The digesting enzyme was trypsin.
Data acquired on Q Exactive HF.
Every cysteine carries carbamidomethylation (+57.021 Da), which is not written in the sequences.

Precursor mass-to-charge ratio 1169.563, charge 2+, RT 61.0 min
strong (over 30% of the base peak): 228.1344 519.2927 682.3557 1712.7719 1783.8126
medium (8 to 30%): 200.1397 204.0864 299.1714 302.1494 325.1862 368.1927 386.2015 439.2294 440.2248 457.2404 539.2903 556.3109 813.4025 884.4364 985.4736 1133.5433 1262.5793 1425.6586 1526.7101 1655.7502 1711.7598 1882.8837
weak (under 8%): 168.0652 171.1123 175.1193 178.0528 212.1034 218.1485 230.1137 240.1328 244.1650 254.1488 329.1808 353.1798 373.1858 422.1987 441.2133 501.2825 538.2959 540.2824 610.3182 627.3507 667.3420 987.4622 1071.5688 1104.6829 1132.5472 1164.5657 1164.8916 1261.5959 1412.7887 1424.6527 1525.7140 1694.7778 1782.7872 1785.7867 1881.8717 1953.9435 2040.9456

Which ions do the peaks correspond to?
218.1485  y2 +AK
519.2927  y5 +PGF
682.3557  y6 +Y
884.4364  y8 +AM
985.4736  y9 +T
1132.5472  y10 +F
1261.5959  y11 +E
1424.6527  y12 +Y
1711.7598  y15 +GET
1782.7872  y16 +A
1881.8717  y17 +V
228.1344  b2 +NL
299.1714  b3 +A
386.2015  b4 +S
457.2404  b5 +A
556.3109  b6 +V
627.3507  b7 +A
813.4025  b9 +GE
1525.7140  b15
368.1927  b4-H2O
439.2294  b5-H2O
538.2959  b6-H2O
539.2903  b6-NH3
610.3182  b7-NH3
667.3420  b8-NH3
200.1397  a2
171.1123  internal AV
212.1034  internal ASA-H2O
230.1137  internal ASA
302.1494  internal PGF
329.1808  internal ASAV
373.1858  internal PGFA
1133.5433  y10 isotope

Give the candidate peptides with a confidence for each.
NLASAVAGETYEFTAMYPGFAK (90%)

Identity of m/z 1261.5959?
The ion at m/z 1261.5959 is y11, corresponding to the last 11 residues (EFTAMYPGFAK), charge 1+.

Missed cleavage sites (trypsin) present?
None were missed.

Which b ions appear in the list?
b2, b3, b4, b5, b6, b7, b9 and b15.

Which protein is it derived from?
Rubrerythrin (Rr) (FRAAL5116, Q0RFI7), residues 82 to 103.